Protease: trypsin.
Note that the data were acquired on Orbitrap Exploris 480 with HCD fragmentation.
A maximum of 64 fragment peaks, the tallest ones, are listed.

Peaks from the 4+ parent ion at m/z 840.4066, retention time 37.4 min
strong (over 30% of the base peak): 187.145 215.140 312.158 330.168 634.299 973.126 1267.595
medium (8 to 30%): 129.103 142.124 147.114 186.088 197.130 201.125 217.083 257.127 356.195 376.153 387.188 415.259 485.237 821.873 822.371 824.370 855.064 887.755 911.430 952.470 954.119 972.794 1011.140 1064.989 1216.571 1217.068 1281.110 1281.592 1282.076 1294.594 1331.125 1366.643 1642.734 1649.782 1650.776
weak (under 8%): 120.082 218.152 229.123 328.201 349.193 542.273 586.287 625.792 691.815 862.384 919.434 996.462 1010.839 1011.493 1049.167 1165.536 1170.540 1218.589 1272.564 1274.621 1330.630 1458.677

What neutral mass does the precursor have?
From (m/z − 1.00728) × 4 we get 3357.597 Da.

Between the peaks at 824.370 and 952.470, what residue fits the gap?
Between the peaks lies a gap of 128.100, matching lysine (K), for which the residue mass is 128.095.

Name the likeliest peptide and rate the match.
ITDIGGAAVEGFVHTTFPYDPSMKNMTEMAK
How sure: firm, 99%

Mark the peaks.
147.114: y1+
218.152: y2+
349.193: y3+
824.370: y7+
952.470: y8+
1170.540: y10+
1267.595: y11+
634.299: y11++
691.815: y12++
1642.734: y14+
821.873: y14++
996.462: y17++
1064.989: y18++
1216.571: y21++
1330.630: y23++
1458.677: y27++
972.794: y27+++
215.140: b2+
330.168: b3+
129.103: y1-H2O+
201.125: y2-NH3+
625.792: y11-NH3++
1272.564: y22-NH3++
197.130: b2-H2O+
312.158: b3-H2O+
187.145: a2+
186.088: int. GGA
217.083: int. TD
257.127: int. GGAA
376.153: int. PYD
387.188: int. TDIG
120.082: Imm-F
822.371: y14++ iso1
973.126: y27+++ iso1
1217.068: y21++ iso1
1331.125: y23++ iso1

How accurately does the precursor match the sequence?
Theoretical m/z = 840.4003, thus error = +7.5 ppm.